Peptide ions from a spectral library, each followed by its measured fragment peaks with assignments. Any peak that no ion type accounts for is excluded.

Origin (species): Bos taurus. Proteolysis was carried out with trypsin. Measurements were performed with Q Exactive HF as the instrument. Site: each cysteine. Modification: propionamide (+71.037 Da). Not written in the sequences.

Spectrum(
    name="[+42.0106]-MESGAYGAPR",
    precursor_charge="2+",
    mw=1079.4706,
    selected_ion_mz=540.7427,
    peakList=[
    (84.045, 669, "Imm-E-H2O"),
    (102.055, 1000, "Imm-E"),
    (136.076, 715, "Imm-Y"),
    (146.064, 458, "a1"),
    (174.058, 788, "b1"),
    (175.119, 612, "y1"),
    (255.146, 298, "y2-NH3"),
    (272.171, 227, "y2"),
    (303.099, 224, "b2"),
    (400.230, 768, "y4"),
    (563.294, 607, "y5"),
    (634.327, 290, "y6"),
    (691.351, 721, "y7"),
    (778.385, 524, "y8")
]
)
Probability correct: 99%

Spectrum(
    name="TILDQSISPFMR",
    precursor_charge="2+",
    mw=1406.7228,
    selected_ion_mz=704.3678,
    peakList=[
    (101.071, 170, "Imm-Q"),
    (120.081, 353, "Imm-F"),
    (175.119, 199, "y1"),
    (187.145, 1000, "a2"),
    (197.129, 142, "b2-H2O"),
    (201.124, 87, "int(SI)"),
    (215.139, 521, "b2"),
    (229.118, 118, "int(LD)"),
    (244.092, 76, "int(DQ)"),
    (357.177, 100, "int(LDQ)"),
    (385.207, 69, "int(SISP)"),
    (550.277, 158, "y4"),
    (637.312, 488, "y5"),
    (750.394, 234, "y6"),
    (837.429, 393, "y7"),
    (965.482, 231, "y8"),
    (1080.525, 336, "y9"),
    (1193.588, 330, "y10")
]
)
Probability correct: 99%

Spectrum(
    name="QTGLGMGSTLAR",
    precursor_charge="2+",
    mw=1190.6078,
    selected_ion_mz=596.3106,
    peakList=[
    (84.045, 121, "Imm-Q-NH3"),
    (86.097, 701, "Imm-L/I"),
    (101.071, 119, "a1"),
    (104.053, 61, "Imm-M"),
    (143.118, 77, "int(GL-CO)"),
    (171.112, 37, "int(GL)"),
    (175.119, 146, "y1"),
    (202.118, 101, "a2"),
    (212.103, 194, "b2-H2O"),
    (213.087, 75, "b2-NH3"),
    (228.134, 26, "int(GLG)"),
    (230.113, 245, "b2"),
    (246.155, 82, "y2"),
    (269.124, 63, "b3-H2O"),
    (287.134, 114, "b3"),
    (359.240, 30, "y3"),
    (382.208, 66, "b4-H2O"),
    (383.191, 131, "b4-NH3"),
    (400.217, 34, "b4"),
    (439.230, 45, "b5-H2O"),
    (440.213, 360, "b5-NH3"),
    (453.246, 27, "y9++"),
    (460.287, 70, "y4"),
    (547.318, 107, "y5"),
    (587.304, 1000, "precursor-H2O++"),
    (604.340, 748, "y6"),
    (735.380, 312, "y7"),
    (792.401, 966, "y8"),
    (905.479, 99, "y9"),
    (962.506, 478, "y10"),
    (1063.550, 62, "y11")
]
)
Probability correct: 99%